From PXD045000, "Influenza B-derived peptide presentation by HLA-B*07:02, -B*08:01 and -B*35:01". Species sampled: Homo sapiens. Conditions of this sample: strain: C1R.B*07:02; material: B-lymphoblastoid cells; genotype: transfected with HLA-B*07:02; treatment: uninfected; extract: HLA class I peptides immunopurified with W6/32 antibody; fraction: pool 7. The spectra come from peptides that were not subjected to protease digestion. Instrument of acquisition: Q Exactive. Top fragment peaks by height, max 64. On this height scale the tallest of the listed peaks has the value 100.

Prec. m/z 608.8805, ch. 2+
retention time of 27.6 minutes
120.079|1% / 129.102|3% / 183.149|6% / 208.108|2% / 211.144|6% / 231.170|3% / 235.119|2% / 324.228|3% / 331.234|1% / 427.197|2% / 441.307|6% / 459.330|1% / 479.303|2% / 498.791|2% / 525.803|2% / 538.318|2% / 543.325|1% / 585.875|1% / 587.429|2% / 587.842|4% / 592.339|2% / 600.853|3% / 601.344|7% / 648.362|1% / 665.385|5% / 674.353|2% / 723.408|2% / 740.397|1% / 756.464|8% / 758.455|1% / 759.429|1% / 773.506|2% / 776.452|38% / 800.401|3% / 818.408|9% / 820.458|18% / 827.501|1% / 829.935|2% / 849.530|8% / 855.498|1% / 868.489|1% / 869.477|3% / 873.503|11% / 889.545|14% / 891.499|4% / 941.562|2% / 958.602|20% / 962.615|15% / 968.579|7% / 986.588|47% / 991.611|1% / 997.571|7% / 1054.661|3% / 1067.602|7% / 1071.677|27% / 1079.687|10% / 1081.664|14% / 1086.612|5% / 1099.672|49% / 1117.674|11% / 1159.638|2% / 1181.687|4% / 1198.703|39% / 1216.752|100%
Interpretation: HPRISGKPILV - 99%
Molecular formula: C56H97N17O13
Theoretical neutral mass: 1215.7452 Da
Explained intensity: 56%
Cleavages seen: 7 of 10
Protein match: ADP-ribosylation factor-like protein 13B (ARL13B, Q3SXY8)
Location: 117-127
Neutral mass: 1215.746 Da
Ion assignments:
- y(2), 231.170
- y(4), 441.307
- y(10), 1079.687
- b(2), 235.119
- b(6), 648.362
- b(7), 776.452
- b(8), 873.503
- b(9), 986.588
- b(10), 1099.672
- b(7)-NH3, 759.429
- b(8)-H2O, 855.498
- b(9)-H2O, 968.579
- b(10)-H2O, 1081.664
- a(10), 1071.677
- precursor, 1216.752
- int(PIL), 324.228